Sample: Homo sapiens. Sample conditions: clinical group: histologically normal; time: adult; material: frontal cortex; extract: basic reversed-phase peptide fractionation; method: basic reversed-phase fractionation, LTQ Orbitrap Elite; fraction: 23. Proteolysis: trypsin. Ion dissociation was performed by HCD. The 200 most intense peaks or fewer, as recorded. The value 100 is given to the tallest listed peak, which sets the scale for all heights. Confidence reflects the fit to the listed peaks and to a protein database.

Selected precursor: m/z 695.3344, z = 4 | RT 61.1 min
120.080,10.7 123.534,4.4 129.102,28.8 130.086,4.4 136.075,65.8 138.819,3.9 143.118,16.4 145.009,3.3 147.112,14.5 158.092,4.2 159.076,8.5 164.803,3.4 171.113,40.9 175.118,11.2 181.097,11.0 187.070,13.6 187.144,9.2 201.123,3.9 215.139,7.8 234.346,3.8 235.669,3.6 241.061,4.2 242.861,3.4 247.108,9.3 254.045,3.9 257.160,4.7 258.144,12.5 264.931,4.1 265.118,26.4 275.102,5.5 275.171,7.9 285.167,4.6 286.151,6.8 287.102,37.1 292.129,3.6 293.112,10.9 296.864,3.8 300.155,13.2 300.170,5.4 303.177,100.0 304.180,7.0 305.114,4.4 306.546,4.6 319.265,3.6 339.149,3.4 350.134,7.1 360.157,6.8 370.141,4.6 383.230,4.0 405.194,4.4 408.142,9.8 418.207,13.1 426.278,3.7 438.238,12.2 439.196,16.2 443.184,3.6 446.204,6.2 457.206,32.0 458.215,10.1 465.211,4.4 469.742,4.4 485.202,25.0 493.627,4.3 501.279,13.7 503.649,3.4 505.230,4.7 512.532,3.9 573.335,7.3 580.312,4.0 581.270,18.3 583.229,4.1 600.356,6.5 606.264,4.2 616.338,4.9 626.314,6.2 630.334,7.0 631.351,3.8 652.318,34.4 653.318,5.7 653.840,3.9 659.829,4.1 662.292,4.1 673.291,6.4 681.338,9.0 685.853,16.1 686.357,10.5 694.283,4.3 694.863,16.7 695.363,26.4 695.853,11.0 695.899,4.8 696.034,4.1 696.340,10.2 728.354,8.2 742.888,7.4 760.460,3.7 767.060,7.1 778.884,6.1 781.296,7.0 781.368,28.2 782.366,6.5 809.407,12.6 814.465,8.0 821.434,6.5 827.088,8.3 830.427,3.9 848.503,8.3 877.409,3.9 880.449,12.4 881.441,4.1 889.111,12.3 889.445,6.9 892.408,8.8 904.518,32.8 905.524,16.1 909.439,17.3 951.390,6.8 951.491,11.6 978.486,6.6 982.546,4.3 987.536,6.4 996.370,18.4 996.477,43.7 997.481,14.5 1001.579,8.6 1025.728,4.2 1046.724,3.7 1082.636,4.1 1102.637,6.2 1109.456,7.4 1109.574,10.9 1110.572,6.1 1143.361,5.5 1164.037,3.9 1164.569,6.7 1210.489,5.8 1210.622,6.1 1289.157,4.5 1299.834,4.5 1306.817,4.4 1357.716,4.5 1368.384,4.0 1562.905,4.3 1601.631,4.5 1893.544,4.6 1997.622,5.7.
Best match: LGEYEDVSRVEKYTISQEAYDQR (prob. 0.90)
Elemental formula: C120H184N32O44
Intensity explained: 23%
Protein: Tubulin-folding cofactor B (TBCB, Q99426)
Neutral mass: 2777.308 Da
Residues the ladder does not order: L1-G2, Y4-A19
Matched peaks: 175.118: y1; 303.177: y2; 418.207: y3; 581.270: y4; 171.113: b2; 300.155: b3; 158.092: y1-17; 285.167: y2-18; 286.151: y2-17; 446.204: y7-18^2; 978.486: y16-17^2; 143.118: a2; 350.134: int. GEY; 408.142: int. YED; 136.075: imm Y; 304.180: y2 M+1